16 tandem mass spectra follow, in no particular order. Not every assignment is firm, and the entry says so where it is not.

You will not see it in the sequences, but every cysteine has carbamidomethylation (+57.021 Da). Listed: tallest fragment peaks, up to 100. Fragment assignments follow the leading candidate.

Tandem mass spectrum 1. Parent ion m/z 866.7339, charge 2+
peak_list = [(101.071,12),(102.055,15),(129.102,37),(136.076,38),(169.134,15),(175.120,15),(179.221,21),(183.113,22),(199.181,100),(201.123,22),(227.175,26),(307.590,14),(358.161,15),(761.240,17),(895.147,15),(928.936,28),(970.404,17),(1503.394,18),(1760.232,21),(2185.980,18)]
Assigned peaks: -
Suggested sequence: no confident match
Observed mass: 1731.453 Da

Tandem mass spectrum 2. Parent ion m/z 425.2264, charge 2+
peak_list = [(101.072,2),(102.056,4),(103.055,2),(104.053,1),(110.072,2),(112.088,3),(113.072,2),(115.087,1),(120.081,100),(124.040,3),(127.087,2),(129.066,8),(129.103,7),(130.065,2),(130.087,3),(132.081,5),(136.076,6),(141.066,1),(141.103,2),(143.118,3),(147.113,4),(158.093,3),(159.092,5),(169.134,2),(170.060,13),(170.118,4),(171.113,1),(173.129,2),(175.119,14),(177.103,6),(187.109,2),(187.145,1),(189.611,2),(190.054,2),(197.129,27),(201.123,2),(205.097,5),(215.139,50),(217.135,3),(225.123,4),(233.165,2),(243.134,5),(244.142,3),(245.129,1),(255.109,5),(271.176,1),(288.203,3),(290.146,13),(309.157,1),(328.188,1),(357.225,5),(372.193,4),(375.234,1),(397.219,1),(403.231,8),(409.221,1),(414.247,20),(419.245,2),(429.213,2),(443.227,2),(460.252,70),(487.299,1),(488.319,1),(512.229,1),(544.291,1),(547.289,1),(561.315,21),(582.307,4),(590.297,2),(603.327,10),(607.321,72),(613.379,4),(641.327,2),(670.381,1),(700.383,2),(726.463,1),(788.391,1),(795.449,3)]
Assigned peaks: -
Suggested sequence: none found
Observed mass: 848.438 Da

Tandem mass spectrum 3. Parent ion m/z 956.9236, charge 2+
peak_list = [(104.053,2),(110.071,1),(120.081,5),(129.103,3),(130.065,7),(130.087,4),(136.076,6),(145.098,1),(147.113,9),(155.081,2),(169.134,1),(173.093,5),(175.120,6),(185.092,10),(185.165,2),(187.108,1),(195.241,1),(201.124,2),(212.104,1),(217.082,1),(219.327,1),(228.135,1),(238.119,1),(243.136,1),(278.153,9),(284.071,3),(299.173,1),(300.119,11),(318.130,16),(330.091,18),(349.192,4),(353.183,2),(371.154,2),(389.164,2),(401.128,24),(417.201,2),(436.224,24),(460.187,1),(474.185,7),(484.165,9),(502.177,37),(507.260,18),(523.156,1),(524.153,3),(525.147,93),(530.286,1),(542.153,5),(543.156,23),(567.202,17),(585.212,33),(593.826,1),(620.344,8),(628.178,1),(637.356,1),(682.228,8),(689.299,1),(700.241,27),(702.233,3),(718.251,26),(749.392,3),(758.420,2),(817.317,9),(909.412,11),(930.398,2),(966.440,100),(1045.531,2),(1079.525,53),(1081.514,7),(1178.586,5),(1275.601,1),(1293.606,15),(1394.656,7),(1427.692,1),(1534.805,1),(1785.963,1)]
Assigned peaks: -
Suggested sequence: no peptide assigned
Observed mass: 1911.833 Da

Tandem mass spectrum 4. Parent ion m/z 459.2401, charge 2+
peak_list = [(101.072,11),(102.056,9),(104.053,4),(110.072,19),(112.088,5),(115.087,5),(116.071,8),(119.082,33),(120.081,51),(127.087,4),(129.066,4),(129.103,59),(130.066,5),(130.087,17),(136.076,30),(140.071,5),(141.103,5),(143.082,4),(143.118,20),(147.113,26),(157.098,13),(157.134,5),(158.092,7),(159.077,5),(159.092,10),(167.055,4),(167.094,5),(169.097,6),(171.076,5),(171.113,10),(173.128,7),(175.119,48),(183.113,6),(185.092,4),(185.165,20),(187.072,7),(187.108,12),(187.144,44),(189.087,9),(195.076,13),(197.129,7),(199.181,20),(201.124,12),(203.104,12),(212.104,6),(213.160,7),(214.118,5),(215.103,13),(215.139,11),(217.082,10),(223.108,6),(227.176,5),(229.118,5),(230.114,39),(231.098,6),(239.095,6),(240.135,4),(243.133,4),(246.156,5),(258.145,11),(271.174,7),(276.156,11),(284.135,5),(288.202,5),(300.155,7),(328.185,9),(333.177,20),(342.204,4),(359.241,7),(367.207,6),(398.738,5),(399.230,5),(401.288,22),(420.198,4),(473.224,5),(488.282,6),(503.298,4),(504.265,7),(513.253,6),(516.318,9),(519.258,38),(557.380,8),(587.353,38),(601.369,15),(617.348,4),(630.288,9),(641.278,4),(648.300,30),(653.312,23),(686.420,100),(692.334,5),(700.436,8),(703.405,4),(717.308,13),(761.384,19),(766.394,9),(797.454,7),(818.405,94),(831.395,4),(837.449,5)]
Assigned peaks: 102.056 (immonium E), 129.103 (a2), 130.087 (y1-NH3), 147.113 (y1), 157.098 (b2), 159.092 (immonium W), 258.145 (y2-H2O), 276.156 (y2), 300.155 (int(GIE)), 333.177 (y3), 519.258 (y4), 630.288 (y5-H2O), 648.300 (y5), 761.384 (y6), 818.405 (y7)
Suggested sequence: VGIEWGEK
How sure: 99%
Error: +0.2 ppm
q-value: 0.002
Taxon: Trypanosoma brucei
Observed mass: 916.466 Da

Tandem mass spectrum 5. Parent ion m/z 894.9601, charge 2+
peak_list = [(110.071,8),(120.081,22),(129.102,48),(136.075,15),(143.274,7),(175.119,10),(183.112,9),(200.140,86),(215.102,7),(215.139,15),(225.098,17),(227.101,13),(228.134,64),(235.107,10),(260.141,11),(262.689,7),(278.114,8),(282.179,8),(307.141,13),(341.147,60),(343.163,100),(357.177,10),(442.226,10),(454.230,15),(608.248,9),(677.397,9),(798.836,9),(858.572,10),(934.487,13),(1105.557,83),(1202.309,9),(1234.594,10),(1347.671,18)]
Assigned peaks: -
Suggested sequence: unknown
Observed mass: 1787.906 Da

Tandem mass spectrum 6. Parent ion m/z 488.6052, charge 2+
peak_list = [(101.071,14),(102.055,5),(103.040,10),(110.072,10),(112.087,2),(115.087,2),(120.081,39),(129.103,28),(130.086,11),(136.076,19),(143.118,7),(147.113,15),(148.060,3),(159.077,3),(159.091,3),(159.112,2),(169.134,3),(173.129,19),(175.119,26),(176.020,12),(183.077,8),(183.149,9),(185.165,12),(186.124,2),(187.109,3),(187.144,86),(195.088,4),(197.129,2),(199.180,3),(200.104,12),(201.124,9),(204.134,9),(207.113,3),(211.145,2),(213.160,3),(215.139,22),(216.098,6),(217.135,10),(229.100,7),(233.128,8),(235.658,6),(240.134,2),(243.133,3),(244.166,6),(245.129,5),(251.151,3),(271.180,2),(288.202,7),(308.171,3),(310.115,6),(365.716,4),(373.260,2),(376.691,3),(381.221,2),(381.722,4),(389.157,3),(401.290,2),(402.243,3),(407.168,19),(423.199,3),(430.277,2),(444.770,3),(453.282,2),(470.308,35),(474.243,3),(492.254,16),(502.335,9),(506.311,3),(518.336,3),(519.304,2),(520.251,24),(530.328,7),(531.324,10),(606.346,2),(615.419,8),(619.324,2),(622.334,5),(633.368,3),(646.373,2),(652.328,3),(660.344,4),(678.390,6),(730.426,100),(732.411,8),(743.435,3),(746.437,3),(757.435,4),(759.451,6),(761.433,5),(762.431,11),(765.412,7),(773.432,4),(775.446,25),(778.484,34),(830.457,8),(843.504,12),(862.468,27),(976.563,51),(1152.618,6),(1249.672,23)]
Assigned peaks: -
Suggested sequence: no peptide assigned
Observed mass: 975.196 Da

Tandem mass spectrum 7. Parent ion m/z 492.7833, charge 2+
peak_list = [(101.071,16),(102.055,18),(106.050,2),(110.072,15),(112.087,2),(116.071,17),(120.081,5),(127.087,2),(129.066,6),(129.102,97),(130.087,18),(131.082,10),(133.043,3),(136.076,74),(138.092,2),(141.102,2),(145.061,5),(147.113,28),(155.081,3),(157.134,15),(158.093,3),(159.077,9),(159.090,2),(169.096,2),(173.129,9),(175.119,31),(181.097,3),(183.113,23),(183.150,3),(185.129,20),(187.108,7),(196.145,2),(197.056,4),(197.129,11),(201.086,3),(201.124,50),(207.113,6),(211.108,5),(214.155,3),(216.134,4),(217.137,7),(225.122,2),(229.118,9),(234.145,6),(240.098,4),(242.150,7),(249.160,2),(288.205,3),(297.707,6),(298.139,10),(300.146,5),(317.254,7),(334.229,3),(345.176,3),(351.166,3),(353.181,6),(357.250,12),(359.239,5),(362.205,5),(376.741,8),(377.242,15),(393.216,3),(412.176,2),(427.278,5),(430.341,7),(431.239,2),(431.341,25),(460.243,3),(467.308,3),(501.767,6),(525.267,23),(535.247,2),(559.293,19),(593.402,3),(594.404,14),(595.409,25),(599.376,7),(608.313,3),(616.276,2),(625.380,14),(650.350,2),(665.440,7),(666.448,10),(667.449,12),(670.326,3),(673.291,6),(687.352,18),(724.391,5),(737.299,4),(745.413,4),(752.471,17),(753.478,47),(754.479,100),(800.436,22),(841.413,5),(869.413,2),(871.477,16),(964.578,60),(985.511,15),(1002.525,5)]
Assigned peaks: 101.071 (immonium Q), 112.087 (immonium R-NH3), 157.134 (a2), 158.093 (y1-NH3), 175.119 (y1), 185.129 (b2), 431.239 (y3), 559.293 (y4), 670.326 (y5-NH3), 687.352 (y5), 800.436 (y6), 871.477 (y7)
Suggested sequence: IALQQQQR
How sure: 90%
Error: +0.8 ppm
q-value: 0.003
Observed mass: 983.552 Da

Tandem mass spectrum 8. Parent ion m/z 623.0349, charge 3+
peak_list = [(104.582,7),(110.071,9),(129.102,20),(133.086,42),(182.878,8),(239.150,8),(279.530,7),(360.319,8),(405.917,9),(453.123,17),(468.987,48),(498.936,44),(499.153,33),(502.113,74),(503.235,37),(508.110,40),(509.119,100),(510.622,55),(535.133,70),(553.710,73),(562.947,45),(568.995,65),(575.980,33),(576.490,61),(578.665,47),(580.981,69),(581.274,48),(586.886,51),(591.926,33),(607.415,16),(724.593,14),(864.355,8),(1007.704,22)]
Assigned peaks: -
Suggested sequence: no confident match
Observed mass: 1866.083 Da

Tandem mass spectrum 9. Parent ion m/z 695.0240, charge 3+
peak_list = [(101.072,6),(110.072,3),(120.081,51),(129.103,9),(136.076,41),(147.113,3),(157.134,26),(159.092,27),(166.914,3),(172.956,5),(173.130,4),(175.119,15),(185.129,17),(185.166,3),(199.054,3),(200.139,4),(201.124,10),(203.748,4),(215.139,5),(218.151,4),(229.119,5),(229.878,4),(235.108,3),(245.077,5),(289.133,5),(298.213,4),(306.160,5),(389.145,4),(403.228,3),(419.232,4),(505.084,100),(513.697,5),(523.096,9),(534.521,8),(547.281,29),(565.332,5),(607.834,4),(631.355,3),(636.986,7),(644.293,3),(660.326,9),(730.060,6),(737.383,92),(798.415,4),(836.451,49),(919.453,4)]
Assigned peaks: 120.081 (immonium F), 129.103 (y1-H2O), 147.113 (y1), 157.134 (a2), 185.129 (b2), 200.139 (y2-H2O), 201.124 (y2-NH3), 215.139 (int(TL)), 218.151 (y2), 229.119 (int(LD)), 235.108 (int(FS)), 245.077 (int(DE)), 419.232 (b4), 565.332 (y5), 737.383 (y7), 836.451 (y8)
Suggested sequence: ALFSTLDEAADIVGDSFLAK
How sure: 90%
Error: -0.9 ppm
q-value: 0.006
Taxon: Trypanosoma brucei
Observed mass: 2082.050 Da

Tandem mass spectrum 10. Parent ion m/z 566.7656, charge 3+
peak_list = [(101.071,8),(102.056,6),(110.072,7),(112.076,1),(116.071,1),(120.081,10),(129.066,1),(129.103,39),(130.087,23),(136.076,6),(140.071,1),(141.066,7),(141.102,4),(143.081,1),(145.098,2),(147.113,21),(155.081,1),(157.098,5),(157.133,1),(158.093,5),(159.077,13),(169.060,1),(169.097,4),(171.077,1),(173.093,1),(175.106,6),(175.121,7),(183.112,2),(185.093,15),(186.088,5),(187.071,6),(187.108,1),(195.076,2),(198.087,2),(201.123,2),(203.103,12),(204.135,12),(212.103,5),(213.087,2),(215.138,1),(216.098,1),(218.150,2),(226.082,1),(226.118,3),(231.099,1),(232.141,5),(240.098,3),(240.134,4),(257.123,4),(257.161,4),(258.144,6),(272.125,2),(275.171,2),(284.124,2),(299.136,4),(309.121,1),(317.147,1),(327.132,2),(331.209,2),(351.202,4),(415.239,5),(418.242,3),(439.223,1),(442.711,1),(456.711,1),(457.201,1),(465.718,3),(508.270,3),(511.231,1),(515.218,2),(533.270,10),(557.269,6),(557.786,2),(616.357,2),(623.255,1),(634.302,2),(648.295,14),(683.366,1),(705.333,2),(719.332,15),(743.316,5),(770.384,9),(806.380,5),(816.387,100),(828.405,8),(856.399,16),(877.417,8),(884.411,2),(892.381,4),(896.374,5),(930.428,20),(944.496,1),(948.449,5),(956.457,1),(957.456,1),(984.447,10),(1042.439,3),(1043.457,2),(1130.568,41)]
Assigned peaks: -
Suggested sequence: unknown
Observed mass: 1697.275 Da

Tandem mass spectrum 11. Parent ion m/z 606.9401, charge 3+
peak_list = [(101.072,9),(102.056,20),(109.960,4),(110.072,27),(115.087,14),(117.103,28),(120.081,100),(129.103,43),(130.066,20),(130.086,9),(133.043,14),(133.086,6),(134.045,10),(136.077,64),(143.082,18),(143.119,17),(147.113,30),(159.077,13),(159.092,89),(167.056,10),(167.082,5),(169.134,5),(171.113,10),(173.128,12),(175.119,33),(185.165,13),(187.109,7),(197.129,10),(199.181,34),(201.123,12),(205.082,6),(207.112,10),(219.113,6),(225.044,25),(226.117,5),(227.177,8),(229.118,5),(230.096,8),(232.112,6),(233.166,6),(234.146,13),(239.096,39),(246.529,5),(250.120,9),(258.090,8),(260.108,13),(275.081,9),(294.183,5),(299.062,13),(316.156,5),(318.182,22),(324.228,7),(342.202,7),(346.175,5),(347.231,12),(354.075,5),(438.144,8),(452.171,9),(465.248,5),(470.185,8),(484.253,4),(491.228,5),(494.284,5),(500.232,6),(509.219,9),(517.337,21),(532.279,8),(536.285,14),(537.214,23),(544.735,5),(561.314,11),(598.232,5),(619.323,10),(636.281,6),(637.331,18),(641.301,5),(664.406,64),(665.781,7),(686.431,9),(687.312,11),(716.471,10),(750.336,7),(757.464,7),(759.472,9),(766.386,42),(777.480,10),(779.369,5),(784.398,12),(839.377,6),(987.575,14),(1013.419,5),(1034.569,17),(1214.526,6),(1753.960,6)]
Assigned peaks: -
Suggested sequence: no peptide assigned
Observed mass: 1817.798 Da

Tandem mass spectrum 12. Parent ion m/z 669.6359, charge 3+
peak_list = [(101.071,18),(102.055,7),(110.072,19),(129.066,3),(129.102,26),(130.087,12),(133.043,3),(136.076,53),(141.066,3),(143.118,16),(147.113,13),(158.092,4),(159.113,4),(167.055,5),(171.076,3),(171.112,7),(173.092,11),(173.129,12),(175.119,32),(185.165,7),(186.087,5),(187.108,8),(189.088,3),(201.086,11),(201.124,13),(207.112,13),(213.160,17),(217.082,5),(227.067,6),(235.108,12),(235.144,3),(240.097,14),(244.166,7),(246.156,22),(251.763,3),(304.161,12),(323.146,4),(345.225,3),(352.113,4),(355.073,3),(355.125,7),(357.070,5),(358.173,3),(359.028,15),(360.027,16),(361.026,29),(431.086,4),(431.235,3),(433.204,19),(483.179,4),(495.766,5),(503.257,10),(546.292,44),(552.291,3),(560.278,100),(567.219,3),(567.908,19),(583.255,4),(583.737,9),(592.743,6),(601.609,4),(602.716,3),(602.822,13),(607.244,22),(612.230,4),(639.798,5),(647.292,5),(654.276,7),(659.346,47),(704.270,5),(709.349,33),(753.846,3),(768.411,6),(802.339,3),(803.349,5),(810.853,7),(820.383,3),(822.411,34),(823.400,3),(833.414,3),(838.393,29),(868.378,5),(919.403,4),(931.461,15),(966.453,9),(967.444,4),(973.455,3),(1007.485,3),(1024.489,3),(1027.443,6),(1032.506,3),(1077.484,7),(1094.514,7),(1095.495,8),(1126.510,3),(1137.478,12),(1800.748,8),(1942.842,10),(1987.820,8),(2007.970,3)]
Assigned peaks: -
Suggested sequence: no reliable match
Observed mass: 2005.886 Da

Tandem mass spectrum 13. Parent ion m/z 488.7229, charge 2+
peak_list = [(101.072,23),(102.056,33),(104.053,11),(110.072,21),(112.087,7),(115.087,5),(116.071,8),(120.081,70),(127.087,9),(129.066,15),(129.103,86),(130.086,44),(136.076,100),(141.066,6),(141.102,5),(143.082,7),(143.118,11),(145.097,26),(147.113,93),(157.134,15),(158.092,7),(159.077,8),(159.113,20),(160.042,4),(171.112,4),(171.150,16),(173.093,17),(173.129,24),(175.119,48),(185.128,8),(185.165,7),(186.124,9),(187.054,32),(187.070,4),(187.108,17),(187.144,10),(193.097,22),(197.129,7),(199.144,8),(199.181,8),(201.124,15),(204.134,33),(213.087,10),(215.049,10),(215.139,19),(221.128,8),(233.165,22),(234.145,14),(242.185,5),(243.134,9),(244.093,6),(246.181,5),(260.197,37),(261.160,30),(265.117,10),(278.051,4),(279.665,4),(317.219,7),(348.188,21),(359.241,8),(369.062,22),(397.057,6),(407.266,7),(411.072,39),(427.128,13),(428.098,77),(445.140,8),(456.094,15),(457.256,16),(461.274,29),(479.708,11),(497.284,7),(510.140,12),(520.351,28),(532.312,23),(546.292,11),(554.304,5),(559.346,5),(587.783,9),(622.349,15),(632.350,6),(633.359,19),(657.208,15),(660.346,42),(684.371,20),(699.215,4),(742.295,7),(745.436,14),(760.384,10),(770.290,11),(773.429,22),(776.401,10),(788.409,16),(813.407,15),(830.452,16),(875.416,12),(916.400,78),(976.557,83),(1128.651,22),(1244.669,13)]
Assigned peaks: -
Suggested sequence: no peptide assigned
Observed mass: 975.431 Da

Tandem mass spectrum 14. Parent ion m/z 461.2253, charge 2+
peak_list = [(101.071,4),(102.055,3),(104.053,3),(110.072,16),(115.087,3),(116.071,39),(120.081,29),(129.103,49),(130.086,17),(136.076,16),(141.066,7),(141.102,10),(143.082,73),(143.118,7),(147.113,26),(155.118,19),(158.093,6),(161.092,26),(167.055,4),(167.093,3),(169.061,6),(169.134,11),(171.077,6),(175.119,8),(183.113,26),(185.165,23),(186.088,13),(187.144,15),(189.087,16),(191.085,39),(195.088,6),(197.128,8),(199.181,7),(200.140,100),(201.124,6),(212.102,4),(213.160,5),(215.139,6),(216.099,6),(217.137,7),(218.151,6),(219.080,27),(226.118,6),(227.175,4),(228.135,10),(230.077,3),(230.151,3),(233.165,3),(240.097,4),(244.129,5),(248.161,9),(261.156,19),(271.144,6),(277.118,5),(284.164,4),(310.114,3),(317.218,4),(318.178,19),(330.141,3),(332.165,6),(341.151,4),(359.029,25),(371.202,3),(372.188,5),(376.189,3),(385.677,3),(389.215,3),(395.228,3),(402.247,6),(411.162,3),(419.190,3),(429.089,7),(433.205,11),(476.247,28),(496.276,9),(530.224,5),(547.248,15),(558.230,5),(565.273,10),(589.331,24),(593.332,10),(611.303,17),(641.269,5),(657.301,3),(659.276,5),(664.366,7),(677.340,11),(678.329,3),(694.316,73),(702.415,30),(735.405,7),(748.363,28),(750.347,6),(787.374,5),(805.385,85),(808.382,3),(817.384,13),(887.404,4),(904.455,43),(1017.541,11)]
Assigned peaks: 120.081 (immonium F), 129.103 (y1-H2O), 130.086 (y1-NH3), 147.113 (y1), 200.140 (a2), 228.135 (b2), 244.129 (y2-NH3), 261.156 (y2), 318.178 (y3), 433.205 (y4), 530.224 (y5-NH3), 547.248 (y5), 694.316 (y6)
Suggested sequence: NIFNDGNK
How sure: 95%
Error: +0.9 ppm
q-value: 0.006
Taxon: Trypanosoma brucei
Observed mass: 920.436 Da

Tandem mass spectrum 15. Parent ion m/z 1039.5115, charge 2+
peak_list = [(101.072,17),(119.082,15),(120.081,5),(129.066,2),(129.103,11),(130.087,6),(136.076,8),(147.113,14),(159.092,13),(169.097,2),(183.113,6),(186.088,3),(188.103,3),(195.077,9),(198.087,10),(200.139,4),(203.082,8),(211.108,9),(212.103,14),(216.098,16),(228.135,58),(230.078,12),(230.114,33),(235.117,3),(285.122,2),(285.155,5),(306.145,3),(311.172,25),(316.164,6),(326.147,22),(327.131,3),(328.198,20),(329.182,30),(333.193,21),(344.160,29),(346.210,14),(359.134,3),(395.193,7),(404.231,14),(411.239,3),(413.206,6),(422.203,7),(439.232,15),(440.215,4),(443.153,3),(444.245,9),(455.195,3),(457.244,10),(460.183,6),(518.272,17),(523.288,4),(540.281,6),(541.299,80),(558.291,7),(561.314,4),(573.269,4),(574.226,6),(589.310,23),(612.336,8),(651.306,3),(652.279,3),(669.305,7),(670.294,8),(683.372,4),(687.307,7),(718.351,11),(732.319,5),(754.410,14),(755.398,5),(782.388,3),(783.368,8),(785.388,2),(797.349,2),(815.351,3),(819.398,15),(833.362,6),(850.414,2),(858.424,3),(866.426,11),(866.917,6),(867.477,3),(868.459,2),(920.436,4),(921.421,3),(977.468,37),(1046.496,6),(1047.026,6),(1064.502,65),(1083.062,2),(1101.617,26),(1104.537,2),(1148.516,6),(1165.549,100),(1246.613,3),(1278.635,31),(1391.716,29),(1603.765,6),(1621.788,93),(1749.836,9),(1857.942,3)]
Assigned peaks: -
Suggested sequence: unidentified
Observed mass: 2077.008 Da

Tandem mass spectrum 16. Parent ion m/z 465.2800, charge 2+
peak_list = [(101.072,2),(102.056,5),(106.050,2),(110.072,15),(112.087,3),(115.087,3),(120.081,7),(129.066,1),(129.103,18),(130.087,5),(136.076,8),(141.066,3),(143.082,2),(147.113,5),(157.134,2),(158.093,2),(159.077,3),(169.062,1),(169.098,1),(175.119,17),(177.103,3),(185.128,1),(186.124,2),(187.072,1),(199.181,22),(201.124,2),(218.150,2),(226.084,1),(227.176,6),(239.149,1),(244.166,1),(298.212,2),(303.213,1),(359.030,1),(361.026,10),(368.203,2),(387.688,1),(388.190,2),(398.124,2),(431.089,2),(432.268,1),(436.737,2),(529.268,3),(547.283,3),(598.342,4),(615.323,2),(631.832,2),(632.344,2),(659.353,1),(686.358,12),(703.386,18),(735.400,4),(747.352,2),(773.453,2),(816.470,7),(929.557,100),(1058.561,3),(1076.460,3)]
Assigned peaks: 102.056 (immonium E), 112.087 (immonium R-NH3), 158.093 (y1-NH3), 175.119 (y1), 199.181 (a2), 227.176 (b2), 298.212 (b3), 432.268 (y3), 615.323 (y5-NH3), 632.344 (y5), 686.358 (y6-NH3), 703.386 (y6), 816.470 (y7), 929.557 (precursor)
Suggested sequence: LIAAETRR
How sure: 80%
Observed mass: 928.545 Da

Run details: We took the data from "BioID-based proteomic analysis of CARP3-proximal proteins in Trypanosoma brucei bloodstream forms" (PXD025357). Species of origin: Trypanosoma brucei. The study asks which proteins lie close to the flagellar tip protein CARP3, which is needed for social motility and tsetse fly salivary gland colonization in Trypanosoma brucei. Peptides were produced with trypsin as the protease. Mass spectrometer used: Q Exactive. Charge deconvolution was applied to those fragments whose charge was readable.